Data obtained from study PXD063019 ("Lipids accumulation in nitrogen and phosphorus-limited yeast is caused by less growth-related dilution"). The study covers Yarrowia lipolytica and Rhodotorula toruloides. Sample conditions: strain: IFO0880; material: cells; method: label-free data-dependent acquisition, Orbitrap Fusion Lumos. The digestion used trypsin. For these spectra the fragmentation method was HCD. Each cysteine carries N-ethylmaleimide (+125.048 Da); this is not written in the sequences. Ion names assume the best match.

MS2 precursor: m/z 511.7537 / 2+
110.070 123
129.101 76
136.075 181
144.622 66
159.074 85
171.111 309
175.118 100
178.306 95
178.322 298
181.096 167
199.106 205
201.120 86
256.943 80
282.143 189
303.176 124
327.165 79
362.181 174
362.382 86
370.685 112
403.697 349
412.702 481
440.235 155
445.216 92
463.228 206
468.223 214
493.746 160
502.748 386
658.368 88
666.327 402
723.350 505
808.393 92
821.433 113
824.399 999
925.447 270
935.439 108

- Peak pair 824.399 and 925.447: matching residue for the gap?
  gap=101.048; residue=threonine (T); residue mass=101.048

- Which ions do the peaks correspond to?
  110.070 -> Imm-H, 159.074 -> internal-TG, 171.111 -> a2, 175.118 -> y1, 181.096 -> b2-H2O, 199.106 -> b2, 282.143 -> b3-H2O, 303.176 -> y3, 362.181 -> y7²⁺, 403.697 -> y8-H2O²⁺, 412.702 -> y8²⁺, 440.235 -> y4, 463.228 -> y9²⁺, 502.748 -> p-H2O²⁺, 666.327 -> y6, 723.350 -> y7, 824.399 -> y8, 925.447 -> y9

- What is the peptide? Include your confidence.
  1) PTTGPEHAGR [99%]

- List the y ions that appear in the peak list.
  y1, y3, y4, y6, y7, y8 and y9.